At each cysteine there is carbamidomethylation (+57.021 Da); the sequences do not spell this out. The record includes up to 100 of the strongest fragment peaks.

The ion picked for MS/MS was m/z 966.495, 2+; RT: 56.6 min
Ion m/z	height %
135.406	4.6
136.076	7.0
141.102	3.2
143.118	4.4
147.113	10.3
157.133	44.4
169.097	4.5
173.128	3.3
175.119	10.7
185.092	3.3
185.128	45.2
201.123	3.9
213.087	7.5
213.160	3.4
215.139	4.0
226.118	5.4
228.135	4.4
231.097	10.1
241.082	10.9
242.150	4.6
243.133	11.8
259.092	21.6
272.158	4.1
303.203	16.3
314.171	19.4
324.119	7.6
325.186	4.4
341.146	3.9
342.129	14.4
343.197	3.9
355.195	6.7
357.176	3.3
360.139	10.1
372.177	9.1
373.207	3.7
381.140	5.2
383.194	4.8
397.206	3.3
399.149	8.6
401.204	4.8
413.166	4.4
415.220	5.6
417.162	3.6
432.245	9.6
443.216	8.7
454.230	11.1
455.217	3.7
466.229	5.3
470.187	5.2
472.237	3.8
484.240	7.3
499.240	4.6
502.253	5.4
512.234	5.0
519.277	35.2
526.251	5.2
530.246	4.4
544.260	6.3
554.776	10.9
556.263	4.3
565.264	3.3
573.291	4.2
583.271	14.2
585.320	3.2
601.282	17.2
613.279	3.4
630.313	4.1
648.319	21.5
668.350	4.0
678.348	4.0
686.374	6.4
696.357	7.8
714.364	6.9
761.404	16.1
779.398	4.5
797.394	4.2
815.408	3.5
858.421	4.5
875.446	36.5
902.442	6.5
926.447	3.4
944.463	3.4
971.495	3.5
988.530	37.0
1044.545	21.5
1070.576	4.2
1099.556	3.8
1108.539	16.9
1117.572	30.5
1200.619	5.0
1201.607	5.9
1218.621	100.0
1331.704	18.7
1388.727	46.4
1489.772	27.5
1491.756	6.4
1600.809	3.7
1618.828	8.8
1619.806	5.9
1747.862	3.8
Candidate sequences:
* ALEETGITELNLESEGVK [99%]
Calculated mass: 1930.9735 Da
Backbone bonds with an ion: 15 of 17
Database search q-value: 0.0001
Observed mass: 1930.975 Da
Order taken from the database: A1-L2, G16-V17
Peak assignments: y1 at 147.113; y3 at 303.203; y4 at 432.245; y5 at 519.277; y6 at 648.319; y7 at 761.404; y8 at 875.446; y9 at 988.530; y10 at 1117.572; y11 at 1218.621; y12 at 1331.704; y13 at 1388.727; y14 at 1489.772; y15 at 1618.828; y16 at 1747.862; b2 at 185.128; b3 at 314.171; b4 at 443.216; b5 at 544.260; b6 at 601.282; b7 at 714.364; b8 at 815.408; b9 at 944.463; y4-NH3 at 415.220; y5-NH3 at 502.253; y6-H2O at 630.313; y8-NH3 at 858.421; y9-NH3 at 971.495; y10-H2O at 1099.556; y11-H2O at 1200.619; y15-H2O at 1600.809; b5-H2O at 526.251; b6-H2O at 583.271; b7-H2O at 696.357; b9-H2O at 926.447; a2 at 157.133; a6 at 573.291; a7 at 686.374; internal-ET-H2O at 213.087; internal-IT at 215.139; internal-LN at 228.135; internal-ET at 231.097; internal-EE-H2O at 241.082; internal-LE at 243.133; internal-EE at 259.092; internal-TGI at 272.158; internal-EET-H2O at 342.129; internal-ELN at 357.176; internal-EET at 360.139; internal-LEE at 372.177; internal-TGIT at 373.207; internal-ETGI at 401.204; internal-EETG at 417.162

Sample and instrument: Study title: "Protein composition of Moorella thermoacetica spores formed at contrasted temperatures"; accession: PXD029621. The sample was obtained from Moorella thermoacetica ATCC 39073. Experimental condition: strain: ATCC 39073; material: spores; treatment: sporulation at 55 °C; medium: meat liver agar; extract: total spore protein extract. Digestion protease: trypsin. For these measurements the instrument was Exactive Plus and fragmentation was done by HCD.